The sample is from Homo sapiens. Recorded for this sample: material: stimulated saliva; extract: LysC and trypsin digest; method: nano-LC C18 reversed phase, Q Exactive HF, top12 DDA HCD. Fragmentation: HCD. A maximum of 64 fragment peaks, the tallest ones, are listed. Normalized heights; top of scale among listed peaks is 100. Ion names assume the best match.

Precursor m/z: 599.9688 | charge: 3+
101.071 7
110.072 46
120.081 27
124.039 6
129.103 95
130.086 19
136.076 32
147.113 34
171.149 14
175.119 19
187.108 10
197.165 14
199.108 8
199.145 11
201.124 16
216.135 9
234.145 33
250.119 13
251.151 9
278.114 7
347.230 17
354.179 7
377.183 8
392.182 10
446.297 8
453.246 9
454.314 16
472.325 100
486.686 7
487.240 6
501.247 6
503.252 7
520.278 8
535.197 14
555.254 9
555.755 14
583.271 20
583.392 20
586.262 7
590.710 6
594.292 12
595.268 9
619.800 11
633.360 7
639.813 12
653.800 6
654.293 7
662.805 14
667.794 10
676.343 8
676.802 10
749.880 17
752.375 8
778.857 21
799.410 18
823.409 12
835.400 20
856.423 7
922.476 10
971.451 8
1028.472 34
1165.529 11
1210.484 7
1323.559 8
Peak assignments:
| m/z | ion |
|---|---|
| 147.113 | y1 +K |
| 234.145 | y2 +S |
| 347.230 | y3 +L |
| 446.297 | y4 +V |
| 856.423 | y7 +C(+57.02)SY |
| 971.451 | y8 +D |
| 1028.472 | y9 +G |
| 1165.529 | y10 +H |
| 583.271 | y10 2+ |
| 639.813 | y11 2+ +L |
| 778.857 | y13 2+ +YD |
| 835.400 | y14 2+ +L |
| 520.278 | b4 |
| 633.360 | b5 +L |
| 595.268 | b10 2+ |
| 676.802 | b11 2+ +Y |
| 129.103 | y1-H2O |
| 130.086 | y1-NH3 |
| 216.135 | y2-H2O |
| 503.252 | b4-NH3 |
| 586.262 | b10-H2O 2+ |
| 667.794 | b11-H2O 2+ |
| 594.292 | parent-NH3 3+ |
| 392.182 | int(LYD) |
| 110.072 | imm H |
| 136.076 | imm Y |
ID: KLYDLHGDC(+57.02)SYVLSK
Estimated confidence: firm
Modified residues: carbamidomethylation on C9
Elemental formula: C80H124N20O25S
Bonds covered: 12 of 14
Protein: Mucin-5B (MUC5B, Q9HC84)
Protein's organism: Homo sapiens
Precursor neutral mass: 1796.885 Da
Residues whose order the peaks leave open: Y3-D4, C9-S10